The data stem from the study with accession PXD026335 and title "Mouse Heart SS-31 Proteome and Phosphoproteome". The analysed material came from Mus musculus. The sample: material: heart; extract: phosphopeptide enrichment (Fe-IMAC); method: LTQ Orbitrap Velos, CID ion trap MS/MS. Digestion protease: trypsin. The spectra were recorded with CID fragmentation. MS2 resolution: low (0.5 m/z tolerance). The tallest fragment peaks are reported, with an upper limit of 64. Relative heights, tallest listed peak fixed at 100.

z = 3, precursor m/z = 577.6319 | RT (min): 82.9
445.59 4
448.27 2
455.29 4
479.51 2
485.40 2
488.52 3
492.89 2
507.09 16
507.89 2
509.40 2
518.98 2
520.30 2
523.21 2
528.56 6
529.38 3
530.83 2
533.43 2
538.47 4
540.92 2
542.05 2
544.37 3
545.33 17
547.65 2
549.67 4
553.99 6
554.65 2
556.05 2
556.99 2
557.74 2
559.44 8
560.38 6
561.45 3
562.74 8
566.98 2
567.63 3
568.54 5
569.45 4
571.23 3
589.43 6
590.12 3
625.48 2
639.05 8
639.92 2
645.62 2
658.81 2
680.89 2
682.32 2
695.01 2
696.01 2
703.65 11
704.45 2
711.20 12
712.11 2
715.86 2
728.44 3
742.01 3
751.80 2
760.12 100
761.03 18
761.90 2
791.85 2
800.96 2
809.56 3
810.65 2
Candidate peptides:
* LVLEVAQHLGES(ph)TVR (prob. 85%)
* LVLEVAQHLGEST(ph)VR (prob. 10%)
The fragments leave the site open.
Mods: phosphorylation on S12 | Error: -1.5 ppm | Explained intensity: 43% | Source protein: ATP synthase F(1) complex catalytic subunit beta, mitochondrial (Atp5f1b, P56480) | Stretches of unproven order: L1-V2, V5-L9, G10-R15
Ion assignments (top candidate):
455.29  b4
507.09  y13+++
703.65  y12++
711.20  y6-NH3 or y13-H3PO4++
728.44  y6
760.12  y13++